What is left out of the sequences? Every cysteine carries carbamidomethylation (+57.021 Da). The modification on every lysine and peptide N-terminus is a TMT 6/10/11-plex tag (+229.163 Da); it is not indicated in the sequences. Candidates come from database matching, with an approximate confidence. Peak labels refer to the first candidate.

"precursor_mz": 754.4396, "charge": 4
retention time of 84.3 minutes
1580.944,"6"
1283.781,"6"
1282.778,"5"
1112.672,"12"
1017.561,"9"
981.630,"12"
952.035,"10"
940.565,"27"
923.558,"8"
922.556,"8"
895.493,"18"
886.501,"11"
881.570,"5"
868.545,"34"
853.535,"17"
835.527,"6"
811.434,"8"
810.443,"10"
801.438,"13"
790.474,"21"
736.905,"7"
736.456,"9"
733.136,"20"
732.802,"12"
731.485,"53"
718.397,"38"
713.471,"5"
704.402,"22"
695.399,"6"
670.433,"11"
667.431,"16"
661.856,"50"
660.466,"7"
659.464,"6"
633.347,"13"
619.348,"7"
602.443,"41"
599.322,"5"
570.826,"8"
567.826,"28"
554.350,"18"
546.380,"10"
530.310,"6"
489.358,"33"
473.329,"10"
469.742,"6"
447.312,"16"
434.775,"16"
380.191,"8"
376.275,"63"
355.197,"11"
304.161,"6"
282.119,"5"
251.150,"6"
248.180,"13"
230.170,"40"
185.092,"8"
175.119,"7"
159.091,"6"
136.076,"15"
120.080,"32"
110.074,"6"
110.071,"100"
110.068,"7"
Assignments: y1 (376.28); y2 (489.36); y3 (602.44); y4 (731.49); y5 (868.55); y5²⁺ (434.78); y6 (981.63); y7 (1112.67); y9 (1282.78); y12²⁺ (790.47); y23³⁺ (886.50); b4 (554.35); b5 (667.43); b7 (853.54); b8 (940.57); b10²⁺ (567.83); b11²⁺ (633.35); b12²⁺ (661.86); b13²⁺ (718.40); b15²⁺ (810.44); b17²⁺ (895.49); b18²⁺ (952.04); b19²⁺ (1017.56); y4-H2O (713.47); b6-H2O (736.46); b7-H2O (835.53); b8-H2O (922.56); b9-H2O²⁺ (530.31); b15-H2O²⁺ (801.44); int(PS) (185.09); int(LH) (251.15); int(SHG) (282.12); int(GIPS) (355.20); int(LHE) (380.19); int(PSIGIM) (599.32); imm H (110.07); cleaved tag (230.17); b8-H2O isotope (923.56); y9 isotope (1283.78)
Proposed sequence: AGPVLSVSHGMGIPSIGIMLHELIK
P(correct): 99%
Modifications: only the fixed ones
Formula: C131[13C]8H234N32[15N]2O35S2
Calculated mass: 3013.7226 Da
Precursor mass error: +2.2 ppm
Intensity explained: 76%
Backbone bonds with an ion: 19 of 24
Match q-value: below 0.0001
From protein: Uridine phosphorylase 1 (Upp1, P52624)
Species: Mus musculus
Precursor neutral mass: 3013.729 Da

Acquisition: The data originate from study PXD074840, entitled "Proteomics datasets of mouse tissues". Organism of origin: Mus musculus. Conditions of this sample: strain: C57BL/6N; sex: male and female mixed in TMT set. Peptides were generated by digestion with trypsin. Instrument used: Orbitrap Exploris 240. Fragmentation used: HCD.